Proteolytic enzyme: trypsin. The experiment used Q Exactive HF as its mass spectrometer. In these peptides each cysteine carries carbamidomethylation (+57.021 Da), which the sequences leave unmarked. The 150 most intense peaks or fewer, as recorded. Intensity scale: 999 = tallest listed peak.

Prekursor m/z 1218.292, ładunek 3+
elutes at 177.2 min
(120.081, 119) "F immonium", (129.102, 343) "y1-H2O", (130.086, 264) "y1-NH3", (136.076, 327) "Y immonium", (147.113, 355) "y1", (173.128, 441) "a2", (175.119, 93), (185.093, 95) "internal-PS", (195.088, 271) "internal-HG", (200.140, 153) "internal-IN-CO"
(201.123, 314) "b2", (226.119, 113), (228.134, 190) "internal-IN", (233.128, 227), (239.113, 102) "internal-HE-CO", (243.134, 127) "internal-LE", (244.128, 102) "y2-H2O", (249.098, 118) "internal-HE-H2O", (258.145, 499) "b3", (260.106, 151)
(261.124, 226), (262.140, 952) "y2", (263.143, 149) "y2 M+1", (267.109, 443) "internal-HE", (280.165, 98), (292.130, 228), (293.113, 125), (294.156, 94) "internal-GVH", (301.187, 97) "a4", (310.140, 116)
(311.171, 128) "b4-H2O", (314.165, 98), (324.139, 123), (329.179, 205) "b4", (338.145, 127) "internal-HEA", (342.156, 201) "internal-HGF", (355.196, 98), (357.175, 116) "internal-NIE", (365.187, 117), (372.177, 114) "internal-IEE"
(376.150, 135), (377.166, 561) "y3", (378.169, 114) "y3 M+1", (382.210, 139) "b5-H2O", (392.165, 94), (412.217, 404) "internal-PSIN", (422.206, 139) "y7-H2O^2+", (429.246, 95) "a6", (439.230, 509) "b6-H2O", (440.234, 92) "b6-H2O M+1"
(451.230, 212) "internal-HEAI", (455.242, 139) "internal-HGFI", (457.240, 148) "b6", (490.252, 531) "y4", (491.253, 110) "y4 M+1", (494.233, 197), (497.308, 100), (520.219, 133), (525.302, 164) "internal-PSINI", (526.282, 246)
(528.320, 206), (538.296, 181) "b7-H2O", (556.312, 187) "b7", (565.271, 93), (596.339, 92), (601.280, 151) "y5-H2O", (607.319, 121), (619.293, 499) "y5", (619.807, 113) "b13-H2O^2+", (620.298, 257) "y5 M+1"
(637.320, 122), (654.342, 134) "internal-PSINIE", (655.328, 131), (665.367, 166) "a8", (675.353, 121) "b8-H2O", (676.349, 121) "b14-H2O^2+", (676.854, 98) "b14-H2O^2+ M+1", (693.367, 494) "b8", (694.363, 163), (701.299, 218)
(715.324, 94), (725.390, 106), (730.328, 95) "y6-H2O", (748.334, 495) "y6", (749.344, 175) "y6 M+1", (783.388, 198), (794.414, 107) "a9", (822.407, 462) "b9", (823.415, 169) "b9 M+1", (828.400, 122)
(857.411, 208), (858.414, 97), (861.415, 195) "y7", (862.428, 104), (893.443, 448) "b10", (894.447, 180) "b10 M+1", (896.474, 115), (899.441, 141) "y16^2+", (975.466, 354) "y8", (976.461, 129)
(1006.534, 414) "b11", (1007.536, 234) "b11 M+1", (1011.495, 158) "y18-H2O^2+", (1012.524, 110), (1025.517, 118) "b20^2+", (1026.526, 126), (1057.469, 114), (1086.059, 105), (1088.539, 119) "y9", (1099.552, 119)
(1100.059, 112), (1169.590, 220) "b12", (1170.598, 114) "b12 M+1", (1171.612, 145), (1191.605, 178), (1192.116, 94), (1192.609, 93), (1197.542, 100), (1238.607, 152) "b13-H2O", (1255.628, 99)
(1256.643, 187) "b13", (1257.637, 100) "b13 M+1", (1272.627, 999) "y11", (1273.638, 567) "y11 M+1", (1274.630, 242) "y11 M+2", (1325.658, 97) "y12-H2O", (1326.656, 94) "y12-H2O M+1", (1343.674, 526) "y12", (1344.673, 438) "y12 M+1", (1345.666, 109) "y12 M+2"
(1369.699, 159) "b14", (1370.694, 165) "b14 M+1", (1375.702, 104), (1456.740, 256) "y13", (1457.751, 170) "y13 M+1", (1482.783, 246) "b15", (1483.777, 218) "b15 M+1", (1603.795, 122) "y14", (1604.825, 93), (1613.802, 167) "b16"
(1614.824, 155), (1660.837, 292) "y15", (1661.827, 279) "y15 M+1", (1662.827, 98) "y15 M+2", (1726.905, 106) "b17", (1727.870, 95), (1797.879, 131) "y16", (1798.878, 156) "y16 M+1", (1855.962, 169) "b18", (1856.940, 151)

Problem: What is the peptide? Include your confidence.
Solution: SLGAAGVHEAIYSLLMLEHGFIAPSINIEELDDK (99%)

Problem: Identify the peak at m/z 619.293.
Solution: Peak at m/z 619.293, assigned y5: the last 5 residues (ELDDK), charge 1+.

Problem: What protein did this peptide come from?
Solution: 3-oxoacyl-[acyl-carrier-protein] synthase 1 (fabB, B4EZG2, Proteus mirabilis), residues 331 to 364.